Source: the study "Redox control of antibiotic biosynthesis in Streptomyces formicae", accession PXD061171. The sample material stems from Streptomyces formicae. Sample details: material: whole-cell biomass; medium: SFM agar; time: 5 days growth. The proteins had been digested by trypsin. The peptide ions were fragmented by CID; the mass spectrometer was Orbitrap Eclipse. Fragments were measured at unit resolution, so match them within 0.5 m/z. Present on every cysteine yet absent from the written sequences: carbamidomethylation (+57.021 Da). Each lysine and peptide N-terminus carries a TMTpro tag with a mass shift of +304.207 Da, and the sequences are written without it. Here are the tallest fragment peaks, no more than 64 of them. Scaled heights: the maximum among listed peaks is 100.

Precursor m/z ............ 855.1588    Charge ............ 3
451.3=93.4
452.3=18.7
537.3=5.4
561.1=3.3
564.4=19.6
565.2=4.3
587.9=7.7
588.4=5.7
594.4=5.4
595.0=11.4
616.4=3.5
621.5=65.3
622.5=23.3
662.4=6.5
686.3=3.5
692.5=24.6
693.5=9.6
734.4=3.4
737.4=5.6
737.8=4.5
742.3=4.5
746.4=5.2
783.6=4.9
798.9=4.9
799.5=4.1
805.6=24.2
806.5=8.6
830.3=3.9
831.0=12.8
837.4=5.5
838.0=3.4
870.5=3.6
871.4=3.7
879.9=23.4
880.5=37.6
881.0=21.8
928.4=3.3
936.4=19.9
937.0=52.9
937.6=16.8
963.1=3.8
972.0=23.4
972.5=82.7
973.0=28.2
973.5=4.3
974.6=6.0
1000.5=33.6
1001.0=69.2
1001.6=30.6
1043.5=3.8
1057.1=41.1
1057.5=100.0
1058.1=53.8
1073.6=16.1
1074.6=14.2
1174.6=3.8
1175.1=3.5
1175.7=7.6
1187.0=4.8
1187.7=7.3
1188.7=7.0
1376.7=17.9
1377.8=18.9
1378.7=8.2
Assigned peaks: y_1 (451.3); y_1 M+1 (452.3); y_2 (564.4); b_9++ (587.9); y_8++ (594.4); b_3 (616.4); y_3 (621.5); y_3 M+1 (622.5); y_4 (692.5); y_4 M+1 (693.5); y_5 (805.6); y_5 M+1 (806.5); y_13++ (831.0); b_15++ (937.0); b_16-H2O++ (963.1); b_16++ (972.5); b_17++ (1001.0); b_18++ (1057.5); b_8 or y_18++ (1073.6); b_9 (1174.6); y_8 (1187.7); b_11 (1376.7); b_11 M+1 (1377.8)
Hits:
- LVVDGDAVTSDPWVLAGIK: 0.99
PTMs: only the fixed ones | Mass error: -0.3 ppm | Matched intensity: 58% | Bonds covered: 9 of 18 | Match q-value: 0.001 | Protein match: Large ribosomal subunit protein bL21 (rplU, A0ABY3WR43) | Position in protein: 40-58 | Precursor neutral mass: 2562.455 Da | Termini: one end was not made by the enzyme